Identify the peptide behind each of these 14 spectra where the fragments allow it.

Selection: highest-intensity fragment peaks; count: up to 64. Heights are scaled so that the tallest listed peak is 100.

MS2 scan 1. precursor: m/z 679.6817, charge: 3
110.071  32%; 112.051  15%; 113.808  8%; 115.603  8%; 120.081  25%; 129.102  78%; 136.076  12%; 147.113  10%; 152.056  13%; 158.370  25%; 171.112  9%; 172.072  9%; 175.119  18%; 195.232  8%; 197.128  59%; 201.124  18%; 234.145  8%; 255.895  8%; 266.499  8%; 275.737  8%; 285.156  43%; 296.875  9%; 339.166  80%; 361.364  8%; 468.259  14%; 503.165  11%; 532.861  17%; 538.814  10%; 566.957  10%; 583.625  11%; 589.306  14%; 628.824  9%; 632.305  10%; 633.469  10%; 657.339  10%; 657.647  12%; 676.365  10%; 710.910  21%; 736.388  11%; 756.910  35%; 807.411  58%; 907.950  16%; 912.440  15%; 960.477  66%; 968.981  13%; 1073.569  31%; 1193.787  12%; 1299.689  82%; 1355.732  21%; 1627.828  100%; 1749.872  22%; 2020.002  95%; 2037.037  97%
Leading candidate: [-17.0265]-QINADNVHNLKEAWVFR (90%)
Mods: cyclisation to pyroglutamate on the N-terminus; Chemical formula: C92H137N27O26; Monoisotopic mass: 2036.0228 Da; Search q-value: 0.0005; Species: Escherichia coli; Measured neutral mass: 2036.023 Da
Fragment annotation: 110.071 -> imm. H | 120.081 -> imm. F | 175.119 -> y_1 | 197.128 -> a_2 | 339.166 -> b_3 | 468.259 -> y_7^2+ | 566.957 -> y_14^3+ | 756.910 -> y_12^2+ | 807.411 -> y_6 | 1299.689 -> y_10 | 1627.828 -> y_13 | 2037.037 -> p

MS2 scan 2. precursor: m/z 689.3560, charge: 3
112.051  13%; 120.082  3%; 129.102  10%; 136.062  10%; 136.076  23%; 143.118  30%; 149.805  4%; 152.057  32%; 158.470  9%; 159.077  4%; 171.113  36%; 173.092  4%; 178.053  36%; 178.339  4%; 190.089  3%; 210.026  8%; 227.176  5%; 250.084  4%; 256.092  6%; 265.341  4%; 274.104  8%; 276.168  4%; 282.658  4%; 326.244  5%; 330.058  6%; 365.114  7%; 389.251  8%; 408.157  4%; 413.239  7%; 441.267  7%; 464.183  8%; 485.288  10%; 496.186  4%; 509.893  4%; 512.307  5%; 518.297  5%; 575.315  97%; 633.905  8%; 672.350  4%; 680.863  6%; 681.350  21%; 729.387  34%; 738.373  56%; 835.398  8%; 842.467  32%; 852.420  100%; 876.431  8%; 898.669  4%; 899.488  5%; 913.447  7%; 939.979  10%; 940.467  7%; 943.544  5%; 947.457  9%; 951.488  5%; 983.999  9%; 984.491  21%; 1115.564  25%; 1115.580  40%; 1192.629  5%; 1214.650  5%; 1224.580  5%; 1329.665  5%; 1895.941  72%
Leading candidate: VAATRTEIGTDVNYGEITR (99%)
Mods: none; Chemical formula: C87H144N26O32; Monoisotopic mass: 2065.0440 Da; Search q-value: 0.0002; Species: Escherichia coli; Measured neutral mass: 2065.046 Da
Fragment annotation: 136.076 -> imm. Y | 143.118 -> a_2 | 159.077 -> int GT | 171.113 -> b_2 | 173.092 -> int AT | 256.092 -> int GTD-H2O | 274.104 -> int GTD | 276.168 -> y_2 | 389.251 -> y_3 | 518.297 -> y_4 | 575.315 -> y_5 | 729.387 -> b_7 | 738.373 -> y_6 | 835.398 -> y_7-NH3 | 842.467 -> b_8 | 852.420 -> y_7 | 899.488 -> b_9 | 939.979 -> y_17-NH3^2+ | 951.488 -> y_8 | 983.999 -> y_18^2+ | 1115.564 -> b_11 | 1214.650 -> b_12 | 1224.580 -> y_11 | 1895.941 -> y_17

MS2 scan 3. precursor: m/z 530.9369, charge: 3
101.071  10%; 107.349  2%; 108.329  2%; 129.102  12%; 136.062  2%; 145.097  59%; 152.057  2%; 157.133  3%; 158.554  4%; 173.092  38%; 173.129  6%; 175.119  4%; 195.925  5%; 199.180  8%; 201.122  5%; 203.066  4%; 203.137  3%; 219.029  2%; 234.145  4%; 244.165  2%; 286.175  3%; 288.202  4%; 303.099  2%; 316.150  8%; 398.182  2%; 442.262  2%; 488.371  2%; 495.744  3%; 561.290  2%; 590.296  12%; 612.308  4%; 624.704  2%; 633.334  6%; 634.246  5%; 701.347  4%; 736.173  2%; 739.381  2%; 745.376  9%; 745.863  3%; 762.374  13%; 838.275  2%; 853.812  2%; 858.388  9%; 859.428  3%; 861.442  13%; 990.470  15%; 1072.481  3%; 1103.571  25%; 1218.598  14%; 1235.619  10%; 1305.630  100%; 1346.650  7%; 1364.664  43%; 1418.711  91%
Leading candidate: TAISDLEVENRESK (99%)
Mods: none; Chemical formula: C65H111N19O27; Monoisotopic mass: 1589.7897 Da; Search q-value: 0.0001; Species: Escherichia coli; Measured neutral mass: 1589.789 Da
Fragment annotation: 129.102 -> y_1-H2O | 145.097 -> a_2 | 173.092 -> b_2 | 173.129 -> int IS-CO | 201.122 -> int IS | 203.066 -> int SD | 234.145 -> y_2 | 286.175 -> b_3 | 316.150 -> int ISD | 495.744 -> y_8^2+ | 633.334 -> y_5 | 701.347 -> y_12-NH3^2+ | 745.376 -> y_13^2+ | 762.374 -> y_6 | 861.442 -> y_7 | 990.470 -> y_8 | 1103.571 -> y_9 | 1218.598 -> y_10 | 1305.630 -> y_11 | 1418.711 -> y_12

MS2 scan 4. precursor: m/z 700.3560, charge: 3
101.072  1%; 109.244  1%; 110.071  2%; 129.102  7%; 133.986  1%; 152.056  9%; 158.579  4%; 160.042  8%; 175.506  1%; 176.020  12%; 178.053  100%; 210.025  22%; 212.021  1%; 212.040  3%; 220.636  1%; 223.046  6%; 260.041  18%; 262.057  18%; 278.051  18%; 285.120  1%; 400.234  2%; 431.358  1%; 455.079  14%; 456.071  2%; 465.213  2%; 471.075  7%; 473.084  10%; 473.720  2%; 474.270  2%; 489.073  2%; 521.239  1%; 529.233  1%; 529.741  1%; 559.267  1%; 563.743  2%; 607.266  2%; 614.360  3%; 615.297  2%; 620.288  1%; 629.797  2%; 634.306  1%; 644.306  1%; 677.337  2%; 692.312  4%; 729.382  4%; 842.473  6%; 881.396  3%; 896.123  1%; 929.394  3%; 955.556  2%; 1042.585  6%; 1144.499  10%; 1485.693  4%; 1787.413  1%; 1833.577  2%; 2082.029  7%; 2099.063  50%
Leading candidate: KGDAAEGYHQSLIDITPQR (90%)
Mods: none; Chemical formula: C90H143N27O31; Monoisotopic mass: 2098.0443 Da; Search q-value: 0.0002; Species: Escherichia coli; Measured neutral mass: 2098.046 Da
Fragment annotation: 101.072 -> imm. Q | 110.071 -> imm. H | 400.234 -> y_3 | 465.213 -> b_9^2+ | 529.233 -> b_10^2+ | 563.743 -> b_11-H2O^2+ | 614.360 -> y_5 | 620.288 -> b_12-H2O^2+ | 729.382 -> y_6 | 842.473 -> y_7 | 929.394 -> b_9 | 955.556 -> y_8 | 1042.585 -> y_9 | 1144.499 -> b_11 | 1485.693 -> b_14

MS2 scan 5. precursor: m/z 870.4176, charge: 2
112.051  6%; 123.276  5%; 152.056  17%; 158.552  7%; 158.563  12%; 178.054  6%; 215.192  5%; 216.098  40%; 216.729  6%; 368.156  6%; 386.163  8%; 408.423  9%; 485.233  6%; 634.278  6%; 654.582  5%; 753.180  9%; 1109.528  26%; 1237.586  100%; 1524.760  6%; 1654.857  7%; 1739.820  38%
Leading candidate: SQSTVGAGDSMVGAMTLK (60%)
Measured neutral mass: 1738.821 Da
Fragment annotation: 216.098 -> b_2 | 386.163 -> b_4-H2O | 485.233 -> b_5-H2O | 1109.528 -> y_11 | 1237.586 -> y_13 | 1524.760 -> y_16 | 1739.820 -> p

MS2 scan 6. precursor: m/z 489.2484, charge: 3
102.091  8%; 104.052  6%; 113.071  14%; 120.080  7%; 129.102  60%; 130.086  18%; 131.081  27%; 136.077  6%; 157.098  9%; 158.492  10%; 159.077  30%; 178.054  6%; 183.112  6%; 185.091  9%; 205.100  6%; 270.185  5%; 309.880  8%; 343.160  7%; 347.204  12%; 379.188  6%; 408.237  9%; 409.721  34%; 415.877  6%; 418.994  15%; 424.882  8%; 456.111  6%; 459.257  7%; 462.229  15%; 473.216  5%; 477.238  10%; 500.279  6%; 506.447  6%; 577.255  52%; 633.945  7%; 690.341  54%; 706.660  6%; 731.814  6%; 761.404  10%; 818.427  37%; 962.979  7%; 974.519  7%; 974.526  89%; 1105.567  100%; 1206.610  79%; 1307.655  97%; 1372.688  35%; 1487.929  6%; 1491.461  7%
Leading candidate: GTTTMGVKLDDATR (99%)
Mods: none; Chemical formula: C59H104N18O23S; Monoisotopic mass: 1464.7242 Da; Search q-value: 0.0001; Species: Escherichia coli; Measured neutral mass: 1464.723 Da
Fragment annotation: 104.052 -> imm. M | 129.102 -> int GV-CO | 131.081 -> a_2 | 157.098 -> int GV | 159.077 -> b_2 | 343.160 -> b_4-H2O | 347.204 -> y_3 | 409.721 -> y_7^2+ | 459.257 -> y_8^2+ | 462.229 -> y_4 | 577.255 -> y_5 | 690.341 -> y_6 | 818.427 -> y_7 | 974.526 -> y_9 | 1105.567 -> y_10 | 1206.610 -> y_11 | 1307.655 -> y_12

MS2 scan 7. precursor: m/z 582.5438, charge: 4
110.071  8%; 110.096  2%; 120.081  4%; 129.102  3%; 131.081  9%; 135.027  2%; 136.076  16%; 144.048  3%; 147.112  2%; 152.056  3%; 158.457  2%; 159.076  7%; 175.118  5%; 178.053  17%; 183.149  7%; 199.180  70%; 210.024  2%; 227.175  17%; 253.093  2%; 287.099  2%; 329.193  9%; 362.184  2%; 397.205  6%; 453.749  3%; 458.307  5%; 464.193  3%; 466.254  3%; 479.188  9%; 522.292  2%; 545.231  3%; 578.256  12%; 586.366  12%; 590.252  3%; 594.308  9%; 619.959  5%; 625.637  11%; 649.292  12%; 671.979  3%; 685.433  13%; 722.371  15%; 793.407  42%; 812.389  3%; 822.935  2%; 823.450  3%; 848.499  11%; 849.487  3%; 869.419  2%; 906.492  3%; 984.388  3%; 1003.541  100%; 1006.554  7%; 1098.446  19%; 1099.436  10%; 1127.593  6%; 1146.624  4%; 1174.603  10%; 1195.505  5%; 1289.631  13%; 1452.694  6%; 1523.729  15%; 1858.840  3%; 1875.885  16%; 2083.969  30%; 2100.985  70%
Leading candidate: LLPEHDVAYDGNPLAQQHGPR (99%)
Mods: none; Chemical formula: C102H155N31O32; Monoisotopic mass: 2326.1454 Da; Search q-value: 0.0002; Species: Escherichia coli; Measured neutral mass: 2326.146 Da
Fragment annotation: 110.071 -> imm. H | 136.076 -> imm. Y | 175.118 -> y_1 | 199.180 -> a_2 | 227.175 -> b_2 | 253.093 -> int HD | 287.099 -> int DGN | 329.193 -> y_3 | 397.205 -> y_7^2+ | 453.749 -> y_8^2+ | 466.254 -> y_4 | 479.188 -> int PEHD | 578.256 -> int PEHDV | 594.308 -> y_5 | 625.637 -> y_17^3+ | 649.292 -> int PEHDVA | 722.371 -> y_6 | 793.407 -> y_7 | 869.419 -> y_16^2+ | 906.492 -> y_8 | 1003.541 -> y_9 | 1174.603 -> y_11 | 1289.631 -> y_12 | 1452.694 -> y_13 | 1523.729 -> y_14 | 2083.969 -> y_19-NH3 | 2100.985 -> y_19

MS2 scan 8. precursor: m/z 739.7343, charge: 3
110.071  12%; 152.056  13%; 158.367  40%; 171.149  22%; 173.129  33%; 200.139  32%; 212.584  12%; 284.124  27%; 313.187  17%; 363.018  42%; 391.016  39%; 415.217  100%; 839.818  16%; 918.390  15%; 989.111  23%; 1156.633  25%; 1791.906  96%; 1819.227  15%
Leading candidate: VVNIASYQVSPNDVVSIREK (60%)
Measured neutral mass: 2216.181 Da
Fragment annotation: 171.149 -> a_2 | 313.187 -> b_3 | 1156.633 -> y_10 | 1791.906 -> y_16

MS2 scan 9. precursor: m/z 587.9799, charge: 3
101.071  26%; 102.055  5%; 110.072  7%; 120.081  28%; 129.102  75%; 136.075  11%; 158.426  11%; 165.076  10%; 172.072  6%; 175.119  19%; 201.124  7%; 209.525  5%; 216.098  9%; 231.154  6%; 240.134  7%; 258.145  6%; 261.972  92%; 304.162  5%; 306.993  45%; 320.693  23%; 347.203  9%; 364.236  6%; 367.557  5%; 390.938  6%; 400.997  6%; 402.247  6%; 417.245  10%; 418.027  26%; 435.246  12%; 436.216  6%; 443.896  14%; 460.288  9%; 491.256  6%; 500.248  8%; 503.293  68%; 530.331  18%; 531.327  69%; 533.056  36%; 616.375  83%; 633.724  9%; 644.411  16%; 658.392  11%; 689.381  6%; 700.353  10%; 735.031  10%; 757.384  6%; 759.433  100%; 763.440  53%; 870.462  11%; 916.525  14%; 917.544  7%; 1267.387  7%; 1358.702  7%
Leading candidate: GASKGEGLGNQFLTNIR (99%)
Mods: none; Chemical formula: C75H124N24O25; Monoisotopic mass: 1760.9169 Da; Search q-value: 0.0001; Species: Escherichia coli; Measured neutral mass: 1760.918 Da
Fragment annotation: 101.071 -> a_2 | 102.055 -> imm. E | 120.081 -> imm. F | 175.119 -> y_1 | 216.098 -> b_3 | 402.247 -> y_3 | 436.216 -> b_10^2+ | 500.248 -> b_11^2+ | 503.293 -> y_4 | 616.375 -> y_5 | 700.353 -> b_8 | 757.384 -> b_9 | 763.440 -> y_6

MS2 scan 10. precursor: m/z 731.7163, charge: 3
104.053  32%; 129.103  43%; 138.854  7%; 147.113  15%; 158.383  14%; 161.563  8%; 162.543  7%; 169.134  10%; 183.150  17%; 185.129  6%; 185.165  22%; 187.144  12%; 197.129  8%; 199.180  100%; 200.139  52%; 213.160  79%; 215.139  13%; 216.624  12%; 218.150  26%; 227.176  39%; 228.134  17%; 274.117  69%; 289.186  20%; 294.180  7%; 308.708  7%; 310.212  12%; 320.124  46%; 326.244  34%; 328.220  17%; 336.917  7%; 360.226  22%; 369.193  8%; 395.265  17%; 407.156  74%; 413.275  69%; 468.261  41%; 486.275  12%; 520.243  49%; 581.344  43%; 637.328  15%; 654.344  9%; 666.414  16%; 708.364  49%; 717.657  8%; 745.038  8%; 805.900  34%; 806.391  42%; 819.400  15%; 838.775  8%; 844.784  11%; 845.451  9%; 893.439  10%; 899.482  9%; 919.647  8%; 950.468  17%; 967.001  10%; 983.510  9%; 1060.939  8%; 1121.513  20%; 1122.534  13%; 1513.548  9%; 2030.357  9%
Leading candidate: IITIGSVVGTMGNGGQANYAAAK (99%)
Mods: none; Chemical formula: C94H157N27O31S; Monoisotopic mass: 2192.1260 Da; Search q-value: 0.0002; Species: Escherichia coli; Measured neutral mass: 2192.127 Da
Fragment annotation: 104.053 -> imm. M | 129.103 -> y_1-H2O | 147.113 -> y_1 | 199.180 -> a_2 | 200.139 -> y_2-H2O | 218.150 -> y_2 | 227.176 -> b_2 | 289.186 -> y_3 | 310.212 -> b_3-H2O | 328.220 -> b_3 | 360.226 -> y_4 | 637.328 -> y_6 | 666.414 -> b_7-H2O | 708.364 -> y_7 | 819.400 -> y_8-NH3 | 893.439 -> y_9 | 950.468 -> y_10 | 1121.513 -> y_12

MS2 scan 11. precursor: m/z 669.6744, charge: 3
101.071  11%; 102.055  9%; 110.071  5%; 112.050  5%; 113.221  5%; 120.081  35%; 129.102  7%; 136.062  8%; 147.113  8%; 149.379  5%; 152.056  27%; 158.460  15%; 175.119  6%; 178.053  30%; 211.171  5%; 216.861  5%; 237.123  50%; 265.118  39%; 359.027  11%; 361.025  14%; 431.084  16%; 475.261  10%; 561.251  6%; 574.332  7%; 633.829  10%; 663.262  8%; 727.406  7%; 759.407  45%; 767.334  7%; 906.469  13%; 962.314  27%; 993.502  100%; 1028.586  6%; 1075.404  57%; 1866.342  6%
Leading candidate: M[+15.9949]LNQGLQNVSFGQVNSVR (90%)
Mods: oxidation on M1; Chemical formula: C84H139N27O28S; Monoisotopic mass: 2006.0004 Da; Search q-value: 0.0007; Species: Escherichia coli; Measured neutral mass: 2006.001 Da
Fragment annotation: 101.071 -> imm. Q | 120.081 -> imm. F | 175.119 -> y_1 | 475.261 -> y_4 | 574.332 -> y_5 | 759.407 -> y_7 | 906.469 -> y_8 | 993.502 -> y_9

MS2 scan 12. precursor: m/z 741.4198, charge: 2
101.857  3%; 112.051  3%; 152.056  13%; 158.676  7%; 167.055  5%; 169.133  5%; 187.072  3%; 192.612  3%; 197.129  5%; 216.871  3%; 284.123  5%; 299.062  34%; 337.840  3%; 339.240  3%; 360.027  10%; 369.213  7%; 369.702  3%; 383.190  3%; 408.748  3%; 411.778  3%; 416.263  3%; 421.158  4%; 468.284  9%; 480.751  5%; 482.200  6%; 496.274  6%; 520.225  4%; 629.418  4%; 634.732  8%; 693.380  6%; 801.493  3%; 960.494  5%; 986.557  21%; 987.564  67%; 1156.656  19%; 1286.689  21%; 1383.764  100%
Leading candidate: VPEGIGETAIVQIR (90%)
Mods: none; Chemical formula: C65H112N18O21; Monoisotopic mass: 1480.8249 Da; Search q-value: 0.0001; Species: Escherichia coli; Measured neutral mass: 1480.825 Da
Fragment annotation: 169.133 -> a_2 | 197.129 -> b_2 | 383.190 -> b_4 | 416.263 -> y_3 | 496.274 -> b_5 | 986.557 -> y_9 | 1156.656 -> y_11

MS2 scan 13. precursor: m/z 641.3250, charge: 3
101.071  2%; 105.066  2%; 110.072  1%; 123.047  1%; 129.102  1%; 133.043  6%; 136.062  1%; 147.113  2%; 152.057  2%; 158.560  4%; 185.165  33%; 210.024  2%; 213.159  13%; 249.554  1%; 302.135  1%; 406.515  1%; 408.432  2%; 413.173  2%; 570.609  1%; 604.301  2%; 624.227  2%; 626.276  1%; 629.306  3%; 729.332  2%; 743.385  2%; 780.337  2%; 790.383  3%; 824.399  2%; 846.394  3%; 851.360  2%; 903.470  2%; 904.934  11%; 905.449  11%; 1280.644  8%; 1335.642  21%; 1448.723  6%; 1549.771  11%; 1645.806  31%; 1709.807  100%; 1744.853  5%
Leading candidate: IVC[+57.0215]TIGPKTESEEM[+15.9949]LAK (90%)
Mods: carbamidomethylation on C3 and oxidation on M14; Chemical formula: C81H140N20O29S2; Monoisotopic mass: 1920.9537 Da; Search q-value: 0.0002; Species: Escherichia coli; Measured neutral mass: 1920.953 Da
Fragment annotation: 129.102 -> y_1-H2O | 133.043 -> imm. C(cam) | 147.113 -> y_1 | 185.165 -> a_2 | 213.159 -> b_2 | 570.609 -> y_15^3+ | 846.394 -> y_15-H2O^2+ | 904.934 -> y_16^2+ | 1335.642 -> y_12 | 1448.723 -> y_13 | 1549.771 -> y_14 | 1645.806 -> y_15-CH4SO | 1709.807 -> y_15

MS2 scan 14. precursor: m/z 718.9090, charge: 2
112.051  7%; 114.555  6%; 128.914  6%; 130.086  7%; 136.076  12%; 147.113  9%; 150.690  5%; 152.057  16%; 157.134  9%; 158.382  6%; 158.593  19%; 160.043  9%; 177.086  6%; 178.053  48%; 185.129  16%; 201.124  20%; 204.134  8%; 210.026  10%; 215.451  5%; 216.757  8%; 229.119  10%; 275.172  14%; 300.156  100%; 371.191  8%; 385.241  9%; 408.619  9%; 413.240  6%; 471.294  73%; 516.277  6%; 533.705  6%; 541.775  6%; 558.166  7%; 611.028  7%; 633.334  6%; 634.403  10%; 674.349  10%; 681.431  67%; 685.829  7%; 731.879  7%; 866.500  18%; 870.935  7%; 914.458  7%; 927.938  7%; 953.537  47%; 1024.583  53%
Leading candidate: LADIASGQPLPVAGK (99%)
Mods: none; Chemical formula: C64H109N17O20; Monoisotopic mass: 1435.8035 Da; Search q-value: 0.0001; Species: Escherichia coli; Measured neutral mass: 1435.803 Da
Fragment annotation: 130.086 -> y_1-NH3 | 147.113 -> y_1 | 157.134 -> a_2 | 185.129 -> b_2 | 201.124 -> int DI-CO | 204.134 -> y_2 | 229.119 -> int DI | 275.172 -> y_3 | 300.156 -> b_3 | 371.191 -> int ADIA | 413.240 -> b_4 | 471.294 -> y_5 | 681.431 -> y_7 | 953.537 -> y_10 | 1024.583 -> y_11

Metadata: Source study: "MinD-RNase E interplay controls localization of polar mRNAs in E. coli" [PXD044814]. Material from Escherichia coli was analysed. Protease used: trypsin. Acquired on Q Exactive Plus. Fragment m/z values are singly charged equivalents where a charge could be assigned, and as recorded otherwise.